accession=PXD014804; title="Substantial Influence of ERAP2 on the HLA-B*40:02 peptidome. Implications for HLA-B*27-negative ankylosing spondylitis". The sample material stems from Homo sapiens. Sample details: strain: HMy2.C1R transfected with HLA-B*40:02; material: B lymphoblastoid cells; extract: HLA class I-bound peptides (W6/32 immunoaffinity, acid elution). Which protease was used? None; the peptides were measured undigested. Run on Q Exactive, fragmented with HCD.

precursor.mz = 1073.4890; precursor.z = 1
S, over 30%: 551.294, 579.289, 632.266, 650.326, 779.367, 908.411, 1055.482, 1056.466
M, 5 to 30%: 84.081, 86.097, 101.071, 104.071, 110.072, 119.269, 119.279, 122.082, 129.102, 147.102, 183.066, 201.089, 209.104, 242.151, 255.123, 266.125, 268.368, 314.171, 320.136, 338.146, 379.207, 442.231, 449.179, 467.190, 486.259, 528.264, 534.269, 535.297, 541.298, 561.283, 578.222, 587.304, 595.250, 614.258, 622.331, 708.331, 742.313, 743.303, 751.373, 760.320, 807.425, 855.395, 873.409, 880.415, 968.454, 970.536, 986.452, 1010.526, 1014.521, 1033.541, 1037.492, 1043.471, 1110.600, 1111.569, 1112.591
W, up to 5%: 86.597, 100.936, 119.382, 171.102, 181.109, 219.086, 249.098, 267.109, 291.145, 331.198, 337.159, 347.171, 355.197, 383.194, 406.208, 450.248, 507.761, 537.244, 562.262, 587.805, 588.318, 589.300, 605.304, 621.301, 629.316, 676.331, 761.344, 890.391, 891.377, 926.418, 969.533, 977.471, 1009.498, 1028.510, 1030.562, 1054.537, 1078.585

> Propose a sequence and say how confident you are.
AEIQHAEEF
How sure: 0.99

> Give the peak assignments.
632.266 [y5] | 760.320 [y6] | 873.409 [y7] | 201.089 [b2] | 314.171 [b3] | 442.231 [b4] | 579.289 [b5] | 650.326 [b6] | 779.367 [b7] | 908.411 [b8] | 614.258 [y5-H2O] | 742.313 [y6-H2O] | 743.303 [y6-NH3] | 855.395 [y7-H2O] | 561.283 [b5-H2O] | 562.262 [b5-NH3] | 891.377 [b8-NH3] | 551.294 [a5] | 622.331 [a6] | 751.373 [a7] | 880.415 [a8] | 1055.482 [p-H2O] | 1056.466 [p-NH3] | 181.109 [int HA-CO] | 209.104 [int HA] | 242.151 [int IQ] | 266.125 [int QH] | 320.136 [int HAE-H2O] | 337.159 [int QHA] | 338.146 [int HAE] | 379.207 [int IQH] | 450.248 [int IQHA] | 467.190 [int HAEE] | 86.097 [immonium L/I] | 101.071 [immonium Q] | 110.072 [immonium H]

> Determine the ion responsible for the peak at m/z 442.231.
You are looking at b4 at m/z 442.231, which corresponds to the first 4 residues (AEIQ), charge 1+.